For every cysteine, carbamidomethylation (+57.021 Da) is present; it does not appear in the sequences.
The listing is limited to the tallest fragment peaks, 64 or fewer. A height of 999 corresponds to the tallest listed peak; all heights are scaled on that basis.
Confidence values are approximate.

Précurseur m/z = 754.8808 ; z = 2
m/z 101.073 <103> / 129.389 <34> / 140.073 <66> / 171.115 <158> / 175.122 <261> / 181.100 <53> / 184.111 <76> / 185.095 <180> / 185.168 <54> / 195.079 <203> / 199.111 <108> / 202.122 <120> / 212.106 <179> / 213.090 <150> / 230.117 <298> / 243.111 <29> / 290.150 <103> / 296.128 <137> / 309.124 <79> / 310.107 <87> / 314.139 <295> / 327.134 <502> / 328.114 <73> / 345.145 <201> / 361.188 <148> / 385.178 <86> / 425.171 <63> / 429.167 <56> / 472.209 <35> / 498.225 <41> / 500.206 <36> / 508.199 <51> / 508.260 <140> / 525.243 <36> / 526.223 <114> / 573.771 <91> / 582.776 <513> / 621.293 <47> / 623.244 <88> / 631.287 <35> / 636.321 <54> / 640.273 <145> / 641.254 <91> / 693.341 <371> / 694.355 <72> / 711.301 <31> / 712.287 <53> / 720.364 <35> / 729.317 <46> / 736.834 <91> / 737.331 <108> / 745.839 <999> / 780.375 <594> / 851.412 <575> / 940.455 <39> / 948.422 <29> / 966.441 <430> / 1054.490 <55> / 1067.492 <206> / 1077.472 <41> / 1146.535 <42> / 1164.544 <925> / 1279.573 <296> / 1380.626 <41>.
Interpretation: VINQNGYVSEETR
Confidence in the match: very likely, 90%
Other contenders: none
Modified residues: none
Calculated monoisotopic mass: 1507.7267 Da
Mass error: +13.5 ppm
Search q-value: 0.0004
Neutral mass: 1507.747 Da
Stretches of unproven order: V1-Q4, G6-Y7, S9-T12
Interpreted peaks: 1164.544 is y10-H2O, 582.776 is y10-H2O 2+, 1279.573 is y11-NH3, 175.122 is y1, 101.073 is imm. Q, 1054.490 is y9, 185.168 is a2, 621.293 is y5, 940.455 is y8, 720.364 is y6

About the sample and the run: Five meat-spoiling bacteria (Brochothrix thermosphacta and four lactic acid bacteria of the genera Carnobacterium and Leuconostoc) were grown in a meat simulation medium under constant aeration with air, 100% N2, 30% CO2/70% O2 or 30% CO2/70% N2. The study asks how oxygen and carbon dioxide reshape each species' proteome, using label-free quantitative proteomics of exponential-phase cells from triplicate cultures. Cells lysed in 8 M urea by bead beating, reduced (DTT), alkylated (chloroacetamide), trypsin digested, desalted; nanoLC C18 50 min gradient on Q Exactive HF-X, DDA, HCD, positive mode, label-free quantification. Sample details: material: bacterial cells; medium: meat simulation medium; time: exponential growth phase. Enzyme: trypsin. Spectra from Q Exactive HF-X, fragmentation method HCD.